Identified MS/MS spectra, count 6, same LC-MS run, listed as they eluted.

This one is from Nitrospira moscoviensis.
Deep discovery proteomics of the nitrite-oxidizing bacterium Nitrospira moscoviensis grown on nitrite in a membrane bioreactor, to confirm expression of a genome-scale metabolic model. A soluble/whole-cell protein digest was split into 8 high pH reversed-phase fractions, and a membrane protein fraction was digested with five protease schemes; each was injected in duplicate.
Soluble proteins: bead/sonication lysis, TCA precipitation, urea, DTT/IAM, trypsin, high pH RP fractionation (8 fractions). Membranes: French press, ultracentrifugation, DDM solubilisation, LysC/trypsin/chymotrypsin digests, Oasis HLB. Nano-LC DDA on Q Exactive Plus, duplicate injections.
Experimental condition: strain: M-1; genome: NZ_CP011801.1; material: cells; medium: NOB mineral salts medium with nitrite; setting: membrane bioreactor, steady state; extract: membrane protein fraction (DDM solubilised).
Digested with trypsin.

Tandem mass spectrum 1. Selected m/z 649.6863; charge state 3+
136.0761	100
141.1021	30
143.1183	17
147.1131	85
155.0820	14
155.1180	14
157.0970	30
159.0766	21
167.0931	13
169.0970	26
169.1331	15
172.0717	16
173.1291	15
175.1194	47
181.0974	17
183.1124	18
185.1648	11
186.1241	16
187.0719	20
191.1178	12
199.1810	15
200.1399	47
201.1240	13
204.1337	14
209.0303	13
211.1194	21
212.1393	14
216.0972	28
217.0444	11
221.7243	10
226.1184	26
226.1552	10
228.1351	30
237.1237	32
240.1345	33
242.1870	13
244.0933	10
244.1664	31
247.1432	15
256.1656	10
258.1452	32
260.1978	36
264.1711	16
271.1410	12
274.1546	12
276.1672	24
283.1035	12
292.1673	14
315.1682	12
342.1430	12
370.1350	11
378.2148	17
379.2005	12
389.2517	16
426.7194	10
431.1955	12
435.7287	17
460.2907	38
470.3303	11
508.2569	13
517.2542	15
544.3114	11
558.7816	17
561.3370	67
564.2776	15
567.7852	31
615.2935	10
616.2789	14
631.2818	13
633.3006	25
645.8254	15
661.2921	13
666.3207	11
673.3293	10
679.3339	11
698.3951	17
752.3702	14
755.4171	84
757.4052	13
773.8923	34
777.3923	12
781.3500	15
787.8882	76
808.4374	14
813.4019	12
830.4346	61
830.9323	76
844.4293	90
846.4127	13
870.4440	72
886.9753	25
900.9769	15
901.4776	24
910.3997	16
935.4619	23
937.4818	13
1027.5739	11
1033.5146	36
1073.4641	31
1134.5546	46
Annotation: 147.11 is y1; 260.20 is y2; 752.37 is b13^2; 787.89 is b14^2; 844.43 is b15^2; 900.98 is b16^2; 242.19 is y2-H2O; 211.12 is b2-NH3; 901.48 is b16^2 isotope
Possible identities:
1. ARQQGTTQAEREFALLK: probable, 90%
Calculated monoisotopic mass: 1946.0334 Da | Bond coverage: 4 of 16 | Organism: Nitrospira moscoviensis | Precursor neutral mass: 1946.037 Da

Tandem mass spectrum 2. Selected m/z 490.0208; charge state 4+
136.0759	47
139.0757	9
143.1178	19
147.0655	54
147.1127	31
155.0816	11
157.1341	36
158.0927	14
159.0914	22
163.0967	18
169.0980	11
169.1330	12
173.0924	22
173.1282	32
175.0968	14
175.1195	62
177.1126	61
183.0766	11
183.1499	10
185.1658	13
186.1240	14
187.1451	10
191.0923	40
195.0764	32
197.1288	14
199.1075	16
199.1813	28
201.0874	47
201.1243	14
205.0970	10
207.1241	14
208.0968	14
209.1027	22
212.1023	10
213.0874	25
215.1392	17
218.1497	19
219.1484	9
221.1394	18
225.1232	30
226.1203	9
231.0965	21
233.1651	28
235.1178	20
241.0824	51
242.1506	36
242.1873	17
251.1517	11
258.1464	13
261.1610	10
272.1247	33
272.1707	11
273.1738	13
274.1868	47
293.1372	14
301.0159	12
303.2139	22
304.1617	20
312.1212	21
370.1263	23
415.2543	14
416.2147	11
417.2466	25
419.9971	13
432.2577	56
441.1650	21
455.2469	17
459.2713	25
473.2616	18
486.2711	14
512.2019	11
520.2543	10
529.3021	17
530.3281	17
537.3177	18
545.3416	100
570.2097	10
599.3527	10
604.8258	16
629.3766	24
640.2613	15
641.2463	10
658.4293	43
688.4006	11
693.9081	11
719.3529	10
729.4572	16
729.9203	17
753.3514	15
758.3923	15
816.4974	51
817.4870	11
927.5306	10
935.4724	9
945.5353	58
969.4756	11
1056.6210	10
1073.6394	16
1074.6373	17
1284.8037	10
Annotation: 147.11 is y1; 303.21 is y2; 432.26 is y3; 545.34 is y4; 273.17 is y4^2; 658.43 is y5; 729.46 is y6; 816.50 is y7; 945.54 is y8; 1073.64 is y9; 537.32 is y9^2; 629.38 is y11^2; 693.91 is y12^2; 242.15 is b2; 927.53 is y8-H2O; 1056.62 is y9-NH3; 225.12 is b2-NH3; 753.35 is b7-H2O; 272.12 is internal AEA; 416.21 is internal KESA; 1074.64 is y9 isotope
Possible identities:
1. LQEEAEAIKESALLERK: secure, 99%
Calculated monoisotopic mass: 1956.0528 Da | Bond coverage: 12 of 16 | Organism: Nitrospira moscoviensis | Precursor neutral mass: 1956.054 Da

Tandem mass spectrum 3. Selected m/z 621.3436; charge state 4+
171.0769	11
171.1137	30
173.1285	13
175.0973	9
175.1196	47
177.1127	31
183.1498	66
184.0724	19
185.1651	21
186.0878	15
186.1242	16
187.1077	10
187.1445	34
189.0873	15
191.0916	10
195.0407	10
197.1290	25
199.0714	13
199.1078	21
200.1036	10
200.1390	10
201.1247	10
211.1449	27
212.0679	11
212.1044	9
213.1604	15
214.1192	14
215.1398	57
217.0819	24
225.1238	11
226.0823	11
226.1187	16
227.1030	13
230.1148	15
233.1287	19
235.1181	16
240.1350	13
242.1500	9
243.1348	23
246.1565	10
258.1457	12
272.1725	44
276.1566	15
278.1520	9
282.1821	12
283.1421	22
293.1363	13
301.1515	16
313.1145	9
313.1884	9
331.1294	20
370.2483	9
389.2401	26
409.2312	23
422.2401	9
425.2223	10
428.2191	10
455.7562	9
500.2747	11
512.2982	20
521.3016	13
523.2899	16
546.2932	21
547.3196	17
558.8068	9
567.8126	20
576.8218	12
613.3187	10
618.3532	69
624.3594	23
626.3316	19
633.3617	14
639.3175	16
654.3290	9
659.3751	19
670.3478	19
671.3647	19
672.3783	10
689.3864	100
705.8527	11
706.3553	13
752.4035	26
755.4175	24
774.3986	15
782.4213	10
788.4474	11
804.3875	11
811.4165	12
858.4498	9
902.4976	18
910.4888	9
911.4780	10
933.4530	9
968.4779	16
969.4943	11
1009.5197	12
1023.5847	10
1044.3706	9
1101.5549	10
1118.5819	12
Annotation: 276.16 is y2; 389.24 is y3; 618.35 is y5; 689.39 is y6; 788.45 is y7; 902.50 is y8; 1118.58 is y10; 243.13 is b2; 576.82 is b10^2; 633.36 is b11^2; 258.15 is y2-H2O; 500.27 is y4-NH3; 1101.55 is y10-NH3; 225.12 is b2-H2O; 177.11 is b3-H2O^2; 567.81 is b10-H2O^2; 624.36 is b11-H2O^2; 782.42 is b14-NH3^2; 215.14 is a2; 283.14 is internal ATQ-H2O; 301.15 is internal ATQ; 313.19 is internal AQL; 428.22 is internal LDAQ
Possible identities:
1. EIKKPELDAQLVSENVATQLEK: probable, 90%
Calculated monoisotopic mass: 2481.3326 Da | Bond coverage: 10 of 21 | Organism: Nitrospira moscoviensis | Precursor neutral mass: 2481.345 Da

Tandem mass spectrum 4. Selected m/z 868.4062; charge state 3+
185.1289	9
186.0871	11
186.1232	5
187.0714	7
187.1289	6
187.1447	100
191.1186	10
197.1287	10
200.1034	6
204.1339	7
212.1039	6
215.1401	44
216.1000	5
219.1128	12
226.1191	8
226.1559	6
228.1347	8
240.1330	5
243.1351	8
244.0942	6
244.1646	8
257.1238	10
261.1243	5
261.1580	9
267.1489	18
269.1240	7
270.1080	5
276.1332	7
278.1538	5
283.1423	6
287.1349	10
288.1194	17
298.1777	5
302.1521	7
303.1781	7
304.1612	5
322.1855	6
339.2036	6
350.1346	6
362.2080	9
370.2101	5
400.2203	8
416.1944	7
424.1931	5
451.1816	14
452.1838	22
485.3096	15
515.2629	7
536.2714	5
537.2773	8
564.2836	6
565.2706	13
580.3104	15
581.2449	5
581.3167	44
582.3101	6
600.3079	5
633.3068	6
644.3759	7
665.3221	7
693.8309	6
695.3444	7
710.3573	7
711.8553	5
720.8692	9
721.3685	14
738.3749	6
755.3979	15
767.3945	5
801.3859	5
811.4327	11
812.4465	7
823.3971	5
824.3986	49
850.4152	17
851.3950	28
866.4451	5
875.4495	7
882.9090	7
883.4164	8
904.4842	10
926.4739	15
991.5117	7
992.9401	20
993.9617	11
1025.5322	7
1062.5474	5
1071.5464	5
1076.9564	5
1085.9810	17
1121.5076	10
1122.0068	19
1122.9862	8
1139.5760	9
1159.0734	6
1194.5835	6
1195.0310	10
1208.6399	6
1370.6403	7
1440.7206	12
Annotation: 322.19 is y2; 755.40 is y5; 665.32 is y10^2; 693.83 is y11^2; 801.39 is y13^2; 882.91 is y14^2; 992.94 is y16^2; 1085.98 is y18^2; 1121.51 is y19^2; 1195.03 is y20^2; 215.14 is b2; 362.21 is b3; 738.37 is y5-NH3; 1076.96 is y18-H2O^2; 197.13 is b2-H2O; 187.14 is a2; 244.09 is internal GEG; 269.12 is internal NGP; 276.13 is internal FAG; 302.15 is internal GPF; 350.13 is internal EGY; 416.19 is internal NGPF; 883.42 is y14^2 isotope; 1122.01 is y19^2 isotope
Possible identities:
1. TLFAGEGYYTNGPFQSDNRYFR: probable, 90%
Calculated monoisotopic mass: 2602.1877 Da | Bond coverage: 10 of 21 | Organism: Nitrospira moscoviensis | Precursor neutral mass: 2602.197 Da

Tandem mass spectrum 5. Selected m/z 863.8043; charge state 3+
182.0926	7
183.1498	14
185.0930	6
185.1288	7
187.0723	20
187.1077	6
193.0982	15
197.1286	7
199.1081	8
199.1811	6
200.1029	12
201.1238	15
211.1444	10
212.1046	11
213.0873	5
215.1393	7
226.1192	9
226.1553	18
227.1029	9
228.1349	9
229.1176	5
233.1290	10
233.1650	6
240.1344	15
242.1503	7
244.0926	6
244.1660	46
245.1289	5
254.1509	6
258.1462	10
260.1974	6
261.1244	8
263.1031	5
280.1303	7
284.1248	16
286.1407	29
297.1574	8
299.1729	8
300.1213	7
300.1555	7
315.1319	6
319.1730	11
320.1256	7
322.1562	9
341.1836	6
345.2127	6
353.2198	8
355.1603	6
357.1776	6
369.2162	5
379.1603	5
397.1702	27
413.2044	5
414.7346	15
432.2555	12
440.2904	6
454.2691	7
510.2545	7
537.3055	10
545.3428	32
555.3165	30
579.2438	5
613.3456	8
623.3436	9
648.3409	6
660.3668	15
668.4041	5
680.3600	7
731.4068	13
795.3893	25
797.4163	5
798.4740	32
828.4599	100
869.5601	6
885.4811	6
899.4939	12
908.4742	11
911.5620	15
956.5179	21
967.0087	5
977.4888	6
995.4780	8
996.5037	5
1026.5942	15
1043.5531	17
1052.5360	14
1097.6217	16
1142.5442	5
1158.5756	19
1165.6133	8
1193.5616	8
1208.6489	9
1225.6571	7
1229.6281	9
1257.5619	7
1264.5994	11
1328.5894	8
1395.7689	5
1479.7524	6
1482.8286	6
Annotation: 244.17 is y2; 345.21 is y3; 798.47 is y7; 911.56 is y8; 1026.59 is y9; 1097.62 is y10; 1225.66 is y11; 613.35 is y11^2; 1395.77 is y13; 1482.83 is y14; 200.10 is b2; 297.16 is b3; 226.16 is y2-H2O; 440.29 is y4-H2O; 555.32 is y5-H2O; 1208.65 is y11-NH3; 182.09 is b2-H2O; 280.13 is b3-NH3; 579.24 is b6-NH3; 240.13 is internal LSG-H2O; 258.15 is internal LSG; 286.14 is internal LGD; 299.17 is internal GLQ; 300.12 is internal PSD; 300.16 is internal ADL; 315.13 is internal QAD; 341.18 is internal PKD; 397.17 is internal PPSD; 413.20 is internal PSDL; 454.27 is internal DLPK; 510.25 is internal PPSDL; 623.34 is internal PPSDLL
Possible identities:
1. QAPPSDLLGDLSGLQADLPKDLTPK: probable, 90%
Calculated monoisotopic mass: 2588.3697 Da | Bond coverage: 11 of 24 | Organism: Nitrospira moscoviensis | Precursor neutral mass: 2588.391 Da

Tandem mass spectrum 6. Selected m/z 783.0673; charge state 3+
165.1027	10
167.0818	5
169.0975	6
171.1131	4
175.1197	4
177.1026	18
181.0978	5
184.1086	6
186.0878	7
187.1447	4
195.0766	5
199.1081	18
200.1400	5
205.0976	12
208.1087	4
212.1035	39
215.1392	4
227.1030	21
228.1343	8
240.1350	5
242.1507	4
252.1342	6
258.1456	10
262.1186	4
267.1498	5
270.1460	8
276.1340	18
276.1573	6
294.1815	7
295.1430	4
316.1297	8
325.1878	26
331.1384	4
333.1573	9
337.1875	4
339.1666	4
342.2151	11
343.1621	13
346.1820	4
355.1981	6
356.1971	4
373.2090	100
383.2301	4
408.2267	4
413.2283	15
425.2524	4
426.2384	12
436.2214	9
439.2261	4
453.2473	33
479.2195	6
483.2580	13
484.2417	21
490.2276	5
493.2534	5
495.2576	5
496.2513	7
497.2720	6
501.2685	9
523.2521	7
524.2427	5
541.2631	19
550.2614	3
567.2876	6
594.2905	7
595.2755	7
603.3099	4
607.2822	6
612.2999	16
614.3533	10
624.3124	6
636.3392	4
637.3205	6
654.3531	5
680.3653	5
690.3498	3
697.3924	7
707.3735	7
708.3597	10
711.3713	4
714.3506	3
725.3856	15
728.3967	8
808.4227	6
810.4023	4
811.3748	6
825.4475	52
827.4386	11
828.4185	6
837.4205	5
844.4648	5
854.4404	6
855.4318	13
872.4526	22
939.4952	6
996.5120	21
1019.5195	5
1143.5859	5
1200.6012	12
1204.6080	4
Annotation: 276.16 is y2; 373.21 is y3; 501.27 is y4; 614.35 is y5; 728.40 is y6; 825.45 is y7; 413.23 is y7^2; 939.50 is y8; 996.51 is y9; 1143.59 is y10; 1200.60 is y11; 169.10 is b2; 270.15 is b3; 383.23 is b4; 497.27 is b5; 612.30 is b6; 725.39 is b7; 872.45 is b8; 1019.52 is b9; 1204.61 is b11; 258.15 is y2-H2O; 355.20 is y3-H2O; 483.26 is y4-H2O; 484.24 is y4-NH3; 711.37 is y6-NH3; 808.42 is y7-NH3; 252.13 is b3-H2O; 594.29 is b6-H2O; 595.28 is b6-NH3; 707.37 is b7-H2O; 708.36 is b7-NH3; 854.44 is b8-H2O; 855.43 is b8-NH3; 242.15 is a3; 697.39 is a7; 844.46 is a8; 171.11 is internal PT-CO; 177.10 is internal GF-CO; 181.10 is internal PT-H2O; 184.11 is internal NP-CO; 186.09 is internal QG; 187.14 is internal TL-CO; 199.11 is internal PT; 200.14 is internal LN-CO; 205.10 is internal GF; 212.10 is internal NP; 215.14 is internal TL; 227.10 is internal PE; 228.13 is internal LN; 262.12 is internal GFG; 267.15 is internal FF-CO; 276.13 is internal FQ; 295.14 is internal FF; 325.19 is internal PNL; 333.16 is internal FQG; 343.16 is internal LND; 356.20 is internal NLQ; 408.23 is internal LFF; 426.24 is internal PTLN; 453.25 is internal PNLQ; 490.23 is internal NDLF; 541.26 is internal PTLND
Possible identities:
1. APTLNDLFFQGFGNPNLQPEK: secure, 99%
Calculated monoisotopic mass: 2346.1644 Da | Bond coverage: 18 of 20 | Organism: Nitrospira moscoviensis | Precursor neutral mass: 2346.180 Da